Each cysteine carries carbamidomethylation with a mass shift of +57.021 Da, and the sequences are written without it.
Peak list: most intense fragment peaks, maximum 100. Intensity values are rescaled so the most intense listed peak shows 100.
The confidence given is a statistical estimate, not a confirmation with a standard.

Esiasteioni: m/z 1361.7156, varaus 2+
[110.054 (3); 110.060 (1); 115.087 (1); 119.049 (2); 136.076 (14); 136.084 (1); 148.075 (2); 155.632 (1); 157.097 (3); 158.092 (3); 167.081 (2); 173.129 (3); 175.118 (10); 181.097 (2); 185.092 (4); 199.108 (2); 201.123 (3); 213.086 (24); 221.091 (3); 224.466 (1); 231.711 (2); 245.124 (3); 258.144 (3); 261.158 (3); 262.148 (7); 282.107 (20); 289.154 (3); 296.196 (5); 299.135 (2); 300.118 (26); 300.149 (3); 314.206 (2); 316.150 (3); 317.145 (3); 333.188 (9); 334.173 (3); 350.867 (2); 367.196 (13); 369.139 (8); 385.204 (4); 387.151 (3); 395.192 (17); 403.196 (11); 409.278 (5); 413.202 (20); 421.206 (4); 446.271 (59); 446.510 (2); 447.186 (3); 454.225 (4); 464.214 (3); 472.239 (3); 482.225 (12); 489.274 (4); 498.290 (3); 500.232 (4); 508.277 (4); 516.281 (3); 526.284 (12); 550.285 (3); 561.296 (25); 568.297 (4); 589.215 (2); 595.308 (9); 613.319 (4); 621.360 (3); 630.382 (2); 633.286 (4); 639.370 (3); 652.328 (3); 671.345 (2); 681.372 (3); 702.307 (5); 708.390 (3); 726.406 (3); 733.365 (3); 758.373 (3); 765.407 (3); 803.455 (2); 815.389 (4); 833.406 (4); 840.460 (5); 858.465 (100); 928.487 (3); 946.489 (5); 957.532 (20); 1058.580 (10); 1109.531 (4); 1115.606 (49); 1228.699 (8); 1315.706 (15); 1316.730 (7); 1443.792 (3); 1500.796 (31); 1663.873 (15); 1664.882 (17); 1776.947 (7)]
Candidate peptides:
1) YGISPDSIILYGQSIGTVPTVDLASR [99%]
Formula: C122H196N30O40
Theoretical neutral mass: 2721.4225 Da
Mass error: -2.2 ppm
Matched intensity: 76%
Bond coverage: 20 of 25
Protein: Alpha/beta hydrolase domain-containing protein 17A (ABHD17A, Q96GS6)
Protein's organism: Homo sapiens
Observed mass: 2721.417 Da
Residues the ladder does not order: Y1-G2, P5-D6, S7-I8, P19-V21
Assigned peaks:
136.076: imm(Y)
157.097: SP-CO internal
158.092: y1-NH3+
167.081: SP-H2O internal
173.129: IS-CO internal
175.118: y1+
181.097: PT-H2O internal
185.092: SP internal
199.108: PT internal
201.123: IS internal
213.086: PD internal
221.091: b2+
245.124: y2-NH3+
258.144: GIS internal
262.148: y2+
282.107: SPD-H2O internal
296.196: SII-H2O internal
300.118: SPD internal
314.206: SII internal
316.150: DSI internal
333.188: y3+
334.173: b3+
387.151: SPDS internal
403.196: b4-H2O+
413.202: ISPD internal
421.206: b4+
446.271: y4+
526.284: PDSII internal
561.296: y5+
633.286: b6+
639.370: PDSIIL internal
702.307: b7-H2O+
815.389: b8-H2O+
833.406: b8+
840.460: y8-H2O+
858.465: y8+
928.487: b9-H2O+
946.489: b9+
957.532: y9+
1058.580: y10+
1115.606: y11+
1228.699: y12+
1315.706: y13+
1443.792: y14+
1500.796: y15+
1663.873: y16+
1664.882: y16+ iso1
1776.947: y17+

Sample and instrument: The sample analysed here came from Homo sapiens. The proteins underwent trypsin digestion. Peptides were fragmented with HCD.